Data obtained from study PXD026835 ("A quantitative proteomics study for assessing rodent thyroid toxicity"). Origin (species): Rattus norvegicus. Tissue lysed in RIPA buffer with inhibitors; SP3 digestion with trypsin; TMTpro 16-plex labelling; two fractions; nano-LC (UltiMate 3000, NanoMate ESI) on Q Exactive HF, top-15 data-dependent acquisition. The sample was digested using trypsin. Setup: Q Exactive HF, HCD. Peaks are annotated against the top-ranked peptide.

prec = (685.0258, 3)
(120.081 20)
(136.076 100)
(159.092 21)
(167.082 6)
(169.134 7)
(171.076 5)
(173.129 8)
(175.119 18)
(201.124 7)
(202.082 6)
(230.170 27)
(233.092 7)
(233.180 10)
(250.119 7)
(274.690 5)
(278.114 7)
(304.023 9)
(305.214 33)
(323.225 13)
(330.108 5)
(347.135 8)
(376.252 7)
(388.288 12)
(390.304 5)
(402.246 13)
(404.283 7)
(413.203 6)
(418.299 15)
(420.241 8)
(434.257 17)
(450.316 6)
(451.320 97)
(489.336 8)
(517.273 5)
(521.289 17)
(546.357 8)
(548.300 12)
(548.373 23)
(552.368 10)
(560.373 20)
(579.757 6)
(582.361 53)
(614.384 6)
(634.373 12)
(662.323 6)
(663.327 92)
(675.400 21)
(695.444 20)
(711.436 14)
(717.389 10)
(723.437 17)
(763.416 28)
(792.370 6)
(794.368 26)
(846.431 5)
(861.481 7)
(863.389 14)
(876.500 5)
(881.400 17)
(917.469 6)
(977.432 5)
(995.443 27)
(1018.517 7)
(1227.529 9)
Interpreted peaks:
136.076  Y immonium
173.129  int(SL-CO)
201.124  int(SL)
202.082  int(SN)
250.119  int(NY-CO)
278.114  int(NY)
305.214  whole tag
434.257  b1
451.320  y1
548.300  b2
582.361  y2
663.327  b3
695.444  y3
794.368  b4
863.389  b5-H2O
881.400  b5
977.432  b6-H2O
995.443  b6
1227.529  b8-H2O
Interpretation: [TMTpro]-ENDMSNYSLLMK[TMTpro]
Estimated confidence: very strong
Mods: a TMTpro tag on the N-terminus and a TMTpro tag on K12 | Chemical formula: C76[13C]14H147N17[15N]4O28S2 | Intensity explained: 53% | Bond coverage: 9 of 11 | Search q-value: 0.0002 | Observed mass: 2052.056 Da | Residues whose order the peaks leave open: Y7-L9